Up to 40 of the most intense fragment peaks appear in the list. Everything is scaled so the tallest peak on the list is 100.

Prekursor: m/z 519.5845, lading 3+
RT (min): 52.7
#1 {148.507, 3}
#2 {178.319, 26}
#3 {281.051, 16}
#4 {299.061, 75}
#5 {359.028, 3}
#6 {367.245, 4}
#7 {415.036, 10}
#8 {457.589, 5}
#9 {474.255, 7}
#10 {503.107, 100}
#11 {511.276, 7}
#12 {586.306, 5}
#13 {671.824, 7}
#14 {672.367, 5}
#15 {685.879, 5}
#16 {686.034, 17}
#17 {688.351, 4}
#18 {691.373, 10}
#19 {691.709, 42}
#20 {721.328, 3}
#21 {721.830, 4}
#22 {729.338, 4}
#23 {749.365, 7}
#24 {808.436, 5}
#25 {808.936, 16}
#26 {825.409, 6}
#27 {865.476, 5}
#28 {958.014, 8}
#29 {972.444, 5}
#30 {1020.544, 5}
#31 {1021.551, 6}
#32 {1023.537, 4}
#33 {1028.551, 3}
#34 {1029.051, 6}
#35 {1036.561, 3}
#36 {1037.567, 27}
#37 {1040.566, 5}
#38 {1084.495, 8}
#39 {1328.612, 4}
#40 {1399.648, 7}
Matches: {"VDLEDVHM(ox)NIEAR": 0.90}
Modifications: oxidation on M8 | Monoisotopic mass: 1555.7301 Da | Error: +1.0 ppm | Explained intensity: 14% | Backbone bonds with an ion: 8 of 12 | Measured neutral mass: 1555.732 Da | Order not fixed by the main ion series: L3-E4, D5-V6, N9-E11
Identified fragments:
#1 {148.507, 3} ?
#2 {178.319, 26} ?
#3 {281.051, 16} ?
#4 {299.061, 75} ?
#5 {359.028, 3} ?
#6 {367.245, 4} ?
#7 {415.036, 10} ?
#8 {457.589, 5} ?
#9 {474.255, 7} c4+
#10 {503.107, 100} ?
#11 {511.276, 7} ?
#12 {586.306, 5} z5+
#13 {671.824, 7} y11++
#14 {672.367, 5} ?
#15 {685.879, 5} ?
#16 {686.034, 17} ?
#17 {688.351, 4} c6+
#18 {691.373, 10} ?
#19 {691.709, 42} ?
#20 {721.328, 3} z12++
#21 {721.830, 4} z12++ iso1
#22 {729.338, 4} y12++
#23 {749.365, 7} y6+
#24 {808.436, 5} ?
#25 {808.936, 16} ?
#26 {825.409, 6} c7+
#27 {865.476, 5} ?
#28 {958.014, 8} ?
#29 {972.444, 5} c8+
#30 {1020.544, 5} ?
#31 {1021.551, 6} ?
#32 {1023.537, 4} ?
#33 {1028.551, 3} ?
#34 {1029.051, 6} ?
#35 {1036.561, 3} ?
#36 {1037.567, 27} ?
#37 {1040.566, 5} ?
#38 {1084.495, 8} z9+
#39 {1328.612, 4} c11+
#40 {1399.648, 7} c12+

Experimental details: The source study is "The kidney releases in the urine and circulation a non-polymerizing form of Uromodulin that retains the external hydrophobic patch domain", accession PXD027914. Sample details: organism: Homo sapiens; method: Orbitrap Fusion Lumos, trypsin digest, EThcD. Proteins were subjected to digestion with trypsin. The peptide ions were fragmented by EThcD.